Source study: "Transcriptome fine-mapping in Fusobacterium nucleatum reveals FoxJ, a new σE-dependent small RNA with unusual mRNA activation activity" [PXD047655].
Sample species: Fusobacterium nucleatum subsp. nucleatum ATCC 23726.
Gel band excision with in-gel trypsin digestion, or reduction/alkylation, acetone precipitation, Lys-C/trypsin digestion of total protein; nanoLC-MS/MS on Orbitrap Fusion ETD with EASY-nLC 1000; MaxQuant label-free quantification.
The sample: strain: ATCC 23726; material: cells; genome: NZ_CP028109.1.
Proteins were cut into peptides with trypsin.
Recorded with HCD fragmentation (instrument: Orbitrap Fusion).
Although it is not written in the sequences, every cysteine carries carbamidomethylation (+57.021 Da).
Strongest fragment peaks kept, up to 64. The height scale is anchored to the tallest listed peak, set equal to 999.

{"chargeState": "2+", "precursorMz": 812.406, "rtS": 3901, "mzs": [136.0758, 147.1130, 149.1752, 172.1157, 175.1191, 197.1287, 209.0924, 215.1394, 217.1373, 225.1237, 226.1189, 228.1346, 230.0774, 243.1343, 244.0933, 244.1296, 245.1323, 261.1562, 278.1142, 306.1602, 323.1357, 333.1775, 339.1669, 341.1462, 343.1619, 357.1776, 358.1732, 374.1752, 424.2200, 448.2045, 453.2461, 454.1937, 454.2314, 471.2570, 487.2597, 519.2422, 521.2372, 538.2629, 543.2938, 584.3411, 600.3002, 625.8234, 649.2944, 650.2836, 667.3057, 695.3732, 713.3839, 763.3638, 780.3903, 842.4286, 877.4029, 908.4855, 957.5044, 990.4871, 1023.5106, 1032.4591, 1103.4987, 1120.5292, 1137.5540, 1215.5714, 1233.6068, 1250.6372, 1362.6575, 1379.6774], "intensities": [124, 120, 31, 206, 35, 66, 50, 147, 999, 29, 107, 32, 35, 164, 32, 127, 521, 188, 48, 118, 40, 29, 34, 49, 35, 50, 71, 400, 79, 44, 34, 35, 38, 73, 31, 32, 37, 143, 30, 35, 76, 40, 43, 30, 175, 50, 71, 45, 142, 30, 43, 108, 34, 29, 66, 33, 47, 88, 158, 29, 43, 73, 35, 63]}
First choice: MLEINDKIENYNK
How sure: 99%
Modifications: none
Elemental formula: C70H114N18O24S
Calculated monoisotopic mass: 1622.7974 Da
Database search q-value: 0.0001
Protein match: Adhesion protein FadA (HMPREF0397_2095, D5RFW0)
Location: 102-114
Taxon: Fusobacterium nucleatum
Measured neutral mass: 1622.797 Da
Order taken from the database: M1-L2
Peak labels: 136.0758 (imm Y), 147.1130 (y1), 215.1394 (internal LE-CO), 217.1373 (a2), 225.1237 (internal LE-H2O), 228.1346 (internal IN), 230.0774 (internal ND), 243.1343 (internal LE), 244.0933 (internal EN), 244.1296 (y2-NH3), 245.1323 (b2), 261.1562 (y2), 278.1142 (internal NY), 339.1669 (internal EIN-H2O), 343.1619 (internal IND), 357.1776 (internal EIN), 358.1732 (internal NDK), 374.1752 (b3), 424.2200 (y3), 471.2570 (internal INDK), 487.2597 (b4), 521.2372 (y4-NH3), 538.2629 (y4), 625.8234 (y10++), 649.2944 (y5-H2O), 650.2836 (y5-NH3), 667.3057 (y5), 763.3638 (y6-NH3), 780.3903 (y6), 908.4855 (y7), 957.5044 (b8), 1023.5106 (y8), 1120.5292 (y9-NH3), 1137.5540 (y9), 1233.6068 (y10-NH3), 1250.6372 (y10), 1362.6575 (y11-NH3), 1379.6774 (y11)